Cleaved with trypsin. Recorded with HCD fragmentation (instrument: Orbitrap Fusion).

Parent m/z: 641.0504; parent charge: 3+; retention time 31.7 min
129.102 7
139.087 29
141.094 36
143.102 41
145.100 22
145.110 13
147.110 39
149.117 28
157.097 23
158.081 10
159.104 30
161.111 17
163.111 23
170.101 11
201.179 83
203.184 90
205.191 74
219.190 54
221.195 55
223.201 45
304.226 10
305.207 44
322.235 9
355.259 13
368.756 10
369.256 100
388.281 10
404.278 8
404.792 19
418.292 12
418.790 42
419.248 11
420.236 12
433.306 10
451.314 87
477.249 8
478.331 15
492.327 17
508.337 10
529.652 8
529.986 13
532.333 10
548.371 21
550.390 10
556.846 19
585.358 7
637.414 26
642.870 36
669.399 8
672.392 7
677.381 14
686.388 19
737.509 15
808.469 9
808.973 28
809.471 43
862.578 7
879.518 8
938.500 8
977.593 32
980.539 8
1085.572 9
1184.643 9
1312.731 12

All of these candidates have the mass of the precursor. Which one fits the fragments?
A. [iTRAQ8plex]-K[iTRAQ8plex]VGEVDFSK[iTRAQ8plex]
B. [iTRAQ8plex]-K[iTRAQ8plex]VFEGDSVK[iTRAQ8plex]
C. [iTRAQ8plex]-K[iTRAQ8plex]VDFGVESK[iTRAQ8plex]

B

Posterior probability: 0.99
Marked peaks: 369.256 (b1++); 418.790 (b2++); 433.306 (y1-H2O); 451.314 (y1); 492.327 (b3++); 550.390 (y2); 556.846 (b4++); 585.358 (b5++); 637.414 (y3); 642.870 (b6++); 677.381 (b7-H2O++); 686.388 (b7++); 737.509 (b1); 809.471 (y5); 938.500 (y6); 1085.572 (y7); 1184.643 (y8)